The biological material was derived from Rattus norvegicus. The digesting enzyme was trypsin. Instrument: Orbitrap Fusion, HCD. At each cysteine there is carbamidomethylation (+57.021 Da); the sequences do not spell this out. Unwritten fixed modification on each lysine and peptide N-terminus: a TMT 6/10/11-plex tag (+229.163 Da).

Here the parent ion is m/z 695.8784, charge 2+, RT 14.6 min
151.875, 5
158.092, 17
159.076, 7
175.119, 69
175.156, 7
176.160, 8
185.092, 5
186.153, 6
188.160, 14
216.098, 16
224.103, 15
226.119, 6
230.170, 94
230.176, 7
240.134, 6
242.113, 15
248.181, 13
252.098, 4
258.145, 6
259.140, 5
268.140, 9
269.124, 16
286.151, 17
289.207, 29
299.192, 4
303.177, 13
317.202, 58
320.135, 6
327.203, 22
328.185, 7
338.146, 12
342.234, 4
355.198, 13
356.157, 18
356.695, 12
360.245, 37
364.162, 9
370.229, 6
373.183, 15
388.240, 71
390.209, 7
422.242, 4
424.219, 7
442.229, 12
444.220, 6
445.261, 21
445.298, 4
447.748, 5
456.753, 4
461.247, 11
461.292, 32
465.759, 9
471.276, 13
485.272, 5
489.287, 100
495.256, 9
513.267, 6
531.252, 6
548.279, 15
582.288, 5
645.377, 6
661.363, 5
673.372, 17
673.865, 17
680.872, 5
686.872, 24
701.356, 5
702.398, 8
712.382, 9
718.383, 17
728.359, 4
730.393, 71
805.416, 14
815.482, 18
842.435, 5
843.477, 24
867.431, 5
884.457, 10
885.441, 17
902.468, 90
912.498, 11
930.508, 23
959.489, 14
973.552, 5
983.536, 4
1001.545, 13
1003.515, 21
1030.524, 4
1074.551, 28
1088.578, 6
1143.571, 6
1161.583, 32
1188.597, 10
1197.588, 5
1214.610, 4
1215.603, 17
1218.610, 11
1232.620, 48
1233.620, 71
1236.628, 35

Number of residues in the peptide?
Length: 12 residues.

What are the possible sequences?
SATPSGLSASQR
Assignment confidence: 99%
Competing matches: n/a

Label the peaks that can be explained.
489.287 b3 | 230.170 intact tag | 902.468 y9 | 388.240 b2 | 730.393 b6 | 175.119 y1 | 317.202 b1 | 360.245 a2 | 461.292 a3 | 289.207 a1 | 1074.551 y11 | 843.477 b7 | 686.872 p-H2O++ | 930.508 b8 | 1003.515 y10 | 815.482 a7 | 158.092 y1-NH3 | 673.372 b5 | 718.383 y7 | 286.151 y2-NH3 | 885.441 y9-NH3 | 216.098 internal SQ | 373.183 y3-NH3 | 242.113 internal PSG | 224.103 internal PSG-H2O | 548.279 y5 | 805.416 y8 | 303.177 y2 | 471.276 b3-H2O | 355.198 internal PSGL | 1001.545 b9 | 442.229 internal PSGLS | 912.498 b8-H2O | 461.247 y4 | 884.457 y9-H2O | 712.382 b6-H2O | 702.398 a6 | 390.209 y3 | 159.076 internal SA | 1088.578 b10 | 370.229 b2-H2O | 513.267 internal PSGLSA | 645.377 a5 | 531.252 y5-NH3 | 444.220 y4-NH3 | 258.145 internal SGL | 240.134 internal SGL-H2O | 701.356 y7-NH3 | 661.363 y6 | 973.552 a9 | 185.092 internal PS | 983.536 b9-H2O